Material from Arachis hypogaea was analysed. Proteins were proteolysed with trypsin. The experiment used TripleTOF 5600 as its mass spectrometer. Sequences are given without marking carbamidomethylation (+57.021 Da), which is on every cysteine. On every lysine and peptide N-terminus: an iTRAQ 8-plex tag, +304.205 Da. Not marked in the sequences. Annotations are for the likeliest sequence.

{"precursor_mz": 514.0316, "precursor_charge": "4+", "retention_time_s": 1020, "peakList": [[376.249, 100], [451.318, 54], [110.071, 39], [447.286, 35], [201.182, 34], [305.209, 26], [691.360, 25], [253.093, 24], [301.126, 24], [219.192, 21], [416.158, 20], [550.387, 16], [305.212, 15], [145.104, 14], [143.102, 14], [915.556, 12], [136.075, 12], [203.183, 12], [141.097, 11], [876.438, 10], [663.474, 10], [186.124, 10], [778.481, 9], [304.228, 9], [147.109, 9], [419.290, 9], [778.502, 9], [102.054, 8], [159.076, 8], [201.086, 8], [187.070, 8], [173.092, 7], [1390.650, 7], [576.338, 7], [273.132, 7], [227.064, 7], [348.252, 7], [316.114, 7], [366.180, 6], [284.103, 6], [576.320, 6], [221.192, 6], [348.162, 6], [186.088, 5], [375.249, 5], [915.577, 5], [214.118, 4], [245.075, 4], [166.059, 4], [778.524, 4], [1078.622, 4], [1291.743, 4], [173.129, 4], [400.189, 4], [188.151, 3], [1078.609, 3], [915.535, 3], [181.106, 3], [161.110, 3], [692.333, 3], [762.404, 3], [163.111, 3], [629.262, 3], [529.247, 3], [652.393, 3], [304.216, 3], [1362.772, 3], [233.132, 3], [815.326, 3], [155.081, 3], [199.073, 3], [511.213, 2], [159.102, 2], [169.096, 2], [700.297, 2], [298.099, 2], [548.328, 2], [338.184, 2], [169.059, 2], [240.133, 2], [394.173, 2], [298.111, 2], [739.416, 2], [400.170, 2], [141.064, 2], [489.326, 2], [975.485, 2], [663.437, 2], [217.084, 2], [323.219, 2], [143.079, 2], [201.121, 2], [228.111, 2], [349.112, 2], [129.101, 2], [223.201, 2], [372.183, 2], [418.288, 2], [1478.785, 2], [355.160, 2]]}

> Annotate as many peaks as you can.
- imm E, 102.054
- imm H, 110.071
- imm Y, 136.075
- int DA-28, 159.076
- int AE-28, 173.092
- int AN, 186.088
- int NV-28, 186.124
- int DA, 187.070
- int AE, 201.086
- int NV, 214.118
- int ED-28, 217.084
- int ED, 245.075
- int HD, 253.093
- intact tag, 305.212
- int AED, 316.114
- a1, 348.252
- int HDL, 366.180
- b1, 376.249
- int YHD, 416.158
- a2, 419.290
- b2, 447.286
- y1, 451.318
- a3, 548.328
- y2, 550.387
- b3, 576.338
- y3, 663.474
- b4, 691.360
- b5, 762.404
- y4, 778.502
- b6, 876.438
- y5, 915.556
- y6, 1078.622
- y8, 1291.743
- y9, 1362.772
- b10, 1390.650

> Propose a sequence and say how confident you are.
AAEDANVYHDLVK
Estimated confidence: 0.99